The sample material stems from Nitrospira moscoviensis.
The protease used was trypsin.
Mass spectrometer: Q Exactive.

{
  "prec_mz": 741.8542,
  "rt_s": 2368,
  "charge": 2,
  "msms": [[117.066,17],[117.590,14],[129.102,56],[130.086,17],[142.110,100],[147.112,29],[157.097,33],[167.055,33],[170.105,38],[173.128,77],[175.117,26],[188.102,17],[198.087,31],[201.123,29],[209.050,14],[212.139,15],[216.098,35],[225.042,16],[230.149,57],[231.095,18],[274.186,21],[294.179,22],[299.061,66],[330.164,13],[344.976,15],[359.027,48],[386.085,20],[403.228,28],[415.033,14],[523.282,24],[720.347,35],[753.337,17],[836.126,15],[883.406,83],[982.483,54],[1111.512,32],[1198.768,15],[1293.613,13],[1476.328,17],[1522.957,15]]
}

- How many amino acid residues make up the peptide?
  It has 13 residues.

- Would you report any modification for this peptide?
  No, none to report.

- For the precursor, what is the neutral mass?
  Multiplying (m/z − 1.00728) by 2 gives a neutral mass of 1481.694 Da.

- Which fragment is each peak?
  * 175.12 = y1 +R
* 274.19 = y2 +V
* 403.23 = y3 +E
* 720.35 = y6 +TTD
* 883.41 = y7 +Y
* 982.48 = y8 +V
* 1111.51 = y9 +E
* 157.10 = b2 +GV
* 129.10 = a2
* 330.16 = int(TEV)

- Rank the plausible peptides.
  GVNTEVYTTDEVR
Reliability: very strong, 99%
Runners-up: none